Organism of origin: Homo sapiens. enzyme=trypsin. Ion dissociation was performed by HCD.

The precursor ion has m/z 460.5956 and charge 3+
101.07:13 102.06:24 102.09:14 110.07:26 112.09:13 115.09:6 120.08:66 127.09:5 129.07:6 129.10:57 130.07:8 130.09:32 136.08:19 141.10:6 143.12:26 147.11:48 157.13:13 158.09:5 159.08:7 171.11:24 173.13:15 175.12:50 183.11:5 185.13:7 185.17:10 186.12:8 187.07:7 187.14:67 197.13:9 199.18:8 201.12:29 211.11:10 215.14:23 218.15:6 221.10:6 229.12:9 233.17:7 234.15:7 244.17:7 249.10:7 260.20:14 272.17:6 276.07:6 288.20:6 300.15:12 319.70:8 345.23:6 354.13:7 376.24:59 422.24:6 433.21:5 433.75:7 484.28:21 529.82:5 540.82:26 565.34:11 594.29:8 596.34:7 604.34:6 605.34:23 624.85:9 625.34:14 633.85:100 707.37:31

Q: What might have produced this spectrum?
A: LGELTDLHGLRR
Reliability: 99%

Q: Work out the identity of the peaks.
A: immonium E (102.06), immonium H (110.07), immonium R-NH3 (112.09), a2 (143.12), y1-NH3 (158.09), b2 (171.11), y1 (175.12), b3 (300.15), y5++ (319.70), y6++ (376.24), y7++ (433.75), y8++ (484.28), y9++ (540.82), y10-H2O++ (596.34), y10++ (605.34), y11-H2O++ (624.85), y11-NH3++ (625.34), y11++ (633.85)

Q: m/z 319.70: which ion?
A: At m/z 319.70: y5++, corresponding to the last 5 residues (HGLRR), charge 2+.

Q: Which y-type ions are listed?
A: y1, y5, y6, y7, y8, y9, y10 and y11.